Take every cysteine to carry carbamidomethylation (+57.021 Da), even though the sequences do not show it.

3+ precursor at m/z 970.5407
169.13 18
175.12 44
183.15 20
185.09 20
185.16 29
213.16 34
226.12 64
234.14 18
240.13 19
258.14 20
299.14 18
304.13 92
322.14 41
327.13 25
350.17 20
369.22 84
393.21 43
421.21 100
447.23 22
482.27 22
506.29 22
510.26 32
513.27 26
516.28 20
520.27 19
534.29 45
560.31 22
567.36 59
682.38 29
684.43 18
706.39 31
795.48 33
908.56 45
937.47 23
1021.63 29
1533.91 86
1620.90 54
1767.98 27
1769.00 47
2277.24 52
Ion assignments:
185.09	int. SP
185.16	int. VI-CO
213.16	int. VI
226.12	int. PQ
304.13	b3-H2O
322.14	b3
350.17	int. SYV
393.21	a4
421.21	b4
506.29	a5
510.26	int. PQNGI
516.28	b5-H2O
534.29	b5
567.36	y5
682.38	y6
795.48	y7
908.56	y8
1021.63	y9
1533.91	y14
1620.90	y15
1767.98	y16
2277.24	y21
Matches:
* ASYVIVPQNGIFSPTSNLLLLDLGHLK: 0.90
Elemental formula: C135H217N33O38
Calculated mass: 2908.6062 Da
Precursor error: -2.0 ppm
Share of listed intensity explained: 66%
Observed mass: 2908.600 Da
Residues the ladder does not order: A1-Y3, P7-I11, P14-L18, L23-K27

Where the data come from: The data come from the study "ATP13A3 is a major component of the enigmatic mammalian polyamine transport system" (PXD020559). The sample comes from Cricetulus griseus. Sample details: strain: CHO cells; material: cells; extract: membrane fraction. Digestion was done with trypsin. Instrument used: Q Exactive HF. Fragment peaks have been charge-reduced to 1+ wherever their charge could be determined.